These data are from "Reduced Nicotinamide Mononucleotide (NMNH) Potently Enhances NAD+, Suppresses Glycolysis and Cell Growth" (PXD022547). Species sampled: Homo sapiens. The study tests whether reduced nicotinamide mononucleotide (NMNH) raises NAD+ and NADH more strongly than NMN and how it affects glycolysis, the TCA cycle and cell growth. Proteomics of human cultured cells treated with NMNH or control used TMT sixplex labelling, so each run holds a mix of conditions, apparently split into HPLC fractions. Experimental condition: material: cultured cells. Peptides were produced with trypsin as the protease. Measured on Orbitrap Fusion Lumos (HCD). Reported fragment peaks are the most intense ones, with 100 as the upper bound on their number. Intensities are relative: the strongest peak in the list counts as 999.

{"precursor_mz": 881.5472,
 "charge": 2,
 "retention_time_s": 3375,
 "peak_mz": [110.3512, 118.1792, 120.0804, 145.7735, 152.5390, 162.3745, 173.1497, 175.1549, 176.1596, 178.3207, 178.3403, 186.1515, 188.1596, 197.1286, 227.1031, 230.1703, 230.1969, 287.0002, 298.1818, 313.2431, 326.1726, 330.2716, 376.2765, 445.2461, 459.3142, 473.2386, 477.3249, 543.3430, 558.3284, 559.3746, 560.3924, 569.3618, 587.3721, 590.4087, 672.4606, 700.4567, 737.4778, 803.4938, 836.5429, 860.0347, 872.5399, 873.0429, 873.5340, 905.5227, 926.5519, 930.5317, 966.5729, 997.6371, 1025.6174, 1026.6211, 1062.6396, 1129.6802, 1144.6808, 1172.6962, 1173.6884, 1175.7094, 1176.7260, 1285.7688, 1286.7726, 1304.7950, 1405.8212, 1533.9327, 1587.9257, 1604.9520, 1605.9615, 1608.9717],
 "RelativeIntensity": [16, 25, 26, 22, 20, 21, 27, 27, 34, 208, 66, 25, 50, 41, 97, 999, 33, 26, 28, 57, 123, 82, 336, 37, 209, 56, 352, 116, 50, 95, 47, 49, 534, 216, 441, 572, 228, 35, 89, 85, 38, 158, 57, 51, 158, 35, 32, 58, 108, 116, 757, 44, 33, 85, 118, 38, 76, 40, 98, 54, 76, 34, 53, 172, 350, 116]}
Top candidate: K(tmt)TQIPEVFLTK(tmt)
Estimated confidence: near certain, 98%
Modified residues: a TMT 6/10/11-plex tag on K1 and a TMT 6/10/11-plex tag on K11 | Precursor mass error: -0.4 ppm | Intensity explained: 70% | Bond coverage: 8 of 10 | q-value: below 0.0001 | Species: Bos taurus | Observed mass: 1761.080 Da | Order not fixed by the main ion series: K1-T2, P5-E6
Peak annotations:
- y1, 376.28
- y2, 477.32
- y3, 590.41
- y4, 737.48
- y5, 836.54
- y7, 1062.64
- b2, 459.31
- b3, 587.37
- b4, 700.46
- b6, 926.55
- b7, 1025.62
- b8, 1172.70
- b9, 1285.77
- b3-18, 569.36
- a1, 330.27
- a3, 559.37
- a4, 672.46
- prec-18(2+), 872.54
- prec-17(2+), 873.04
- internal PE, 227.10
- internal PEV, 326.17
- internal PEVF, 473.24
- immonium F, 120.08
- cleaved tag, 230.17
- b7+i, 1026.62